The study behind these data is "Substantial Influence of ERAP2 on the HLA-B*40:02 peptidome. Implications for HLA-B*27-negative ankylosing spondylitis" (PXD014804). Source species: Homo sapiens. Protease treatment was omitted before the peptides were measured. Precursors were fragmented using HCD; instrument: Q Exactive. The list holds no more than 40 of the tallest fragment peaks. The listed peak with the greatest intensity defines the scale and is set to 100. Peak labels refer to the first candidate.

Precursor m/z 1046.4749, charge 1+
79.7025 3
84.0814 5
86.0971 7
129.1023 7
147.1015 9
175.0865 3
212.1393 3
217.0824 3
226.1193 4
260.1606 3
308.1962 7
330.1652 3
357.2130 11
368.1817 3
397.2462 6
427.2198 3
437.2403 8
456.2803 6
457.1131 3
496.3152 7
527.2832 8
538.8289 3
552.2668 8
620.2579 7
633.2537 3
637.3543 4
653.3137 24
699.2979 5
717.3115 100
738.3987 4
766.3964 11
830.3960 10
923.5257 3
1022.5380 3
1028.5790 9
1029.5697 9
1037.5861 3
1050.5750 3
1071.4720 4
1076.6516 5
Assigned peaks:
- 620.26: y5
- 717.31: y6 +P
- 830.40: y7 +L
- 217.08: b2 +SE
- 330.17: b3 +L
- 427.22: b4 +P
- 637.35: b6 +PL
- 766.40: b7 +E
- 653.31: y6-CH4SO
- 699.30: y6-H2O
- 738.40: a7
- 308.20: int LPP
- 437.24: int ELPP
- 552.27: int PPLED
- 86.10: immonium L/I
Possible identities:
1) SELPPLEDM(ox) - confident, 98%
Chemical formula: C44H71N9O18S
Intensity explained: 62%
Cleavages seen: 5 of 8
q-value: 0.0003
Precursor neutral mass: 1045.468 Da
Order taken from the database: S1-E2, P5-L6, D8-M9